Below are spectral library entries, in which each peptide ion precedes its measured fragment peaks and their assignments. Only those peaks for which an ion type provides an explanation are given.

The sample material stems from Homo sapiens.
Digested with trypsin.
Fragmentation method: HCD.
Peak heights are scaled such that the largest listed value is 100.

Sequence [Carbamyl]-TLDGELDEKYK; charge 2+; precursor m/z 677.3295
129.102	100	y1-H2O
130.086	16	y1-NH3
136.076	28	immonium Y
145.061	54	b1
147.113	32	y1
240.134	77	b2-H2O
258.145	18	b2
286.140	11	int(LDG)
302.098	29	int(DGE)
310.176	39	y2
358.159	12	int(ELD)
373.171	16	b3
415.182	22	int(LDGE)
438.271	38	y3
491.247	11	y8²⁺
548.762	13	y9²⁺
567.313	38	y4
682.340	43	y5
795.424	48	y6
924.466	14	y7
981.488	78	y8
1078.505	12	y9-H2O
1096.515	94	y9
1209.599	16	y10
ID confidence: almost certain, 99%